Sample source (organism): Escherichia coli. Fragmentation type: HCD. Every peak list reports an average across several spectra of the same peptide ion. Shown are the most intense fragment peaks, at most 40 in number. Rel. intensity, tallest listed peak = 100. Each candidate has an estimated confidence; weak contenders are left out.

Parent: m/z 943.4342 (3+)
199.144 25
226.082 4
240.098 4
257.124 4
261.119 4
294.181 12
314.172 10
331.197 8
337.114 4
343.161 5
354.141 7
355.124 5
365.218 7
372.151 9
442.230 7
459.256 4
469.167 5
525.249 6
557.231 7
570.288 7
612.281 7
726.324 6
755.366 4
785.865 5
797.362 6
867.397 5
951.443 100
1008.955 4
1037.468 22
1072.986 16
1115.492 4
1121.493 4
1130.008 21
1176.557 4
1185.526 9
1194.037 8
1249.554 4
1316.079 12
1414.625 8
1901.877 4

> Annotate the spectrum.
294.181 = y(2)+; 365.218 = y(3)+; 525.249 = y(4)+; 612.281 = y(5)+; 726.324 = y(6)+; 797.362 = y(7)+; 1115.492 = y(10)+; 785.865 = y(14)++; 867.397 = y(15)++; 1901.877 = y(17)+; 951.443 = y(17)++; 1008.955 = y(18)++; 1037.468 = y(19)++; 1072.986 = y(20)++; 1130.008 = y(21)++; 1194.037 = y(22)++; 199.144 = b(2)+; 314.172 = b(3)+; 442.230 = b(4)+; 570.288 = b(5)+; 755.366 = b(7)+; 1121.493 = y(21)-NH3++; 1185.526 = y(22)-NH3++; 1249.554 = y(23)-NH3++; 257.124 = internal-QQ; 343.161 = internal-VDQ; 372.151 = internal-DQQ

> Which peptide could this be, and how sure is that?
VVDQQNAGDPAYRPMAGNFANSC[Carbamidomethyl]AFK 0.99

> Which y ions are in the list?
y2, y3, y4, y5, y6, y7, y10, y14, y15, y17, y18, y19, y20, y21 and y22.

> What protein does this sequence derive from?
Malate synthase G (glcB, P37330), residues 666 to 691.

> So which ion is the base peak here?
The ion observed at m/z 951.443 is y(17)++. It represents the last 17 residues (PAYRPMAGNFANSCAFK), charge 2+.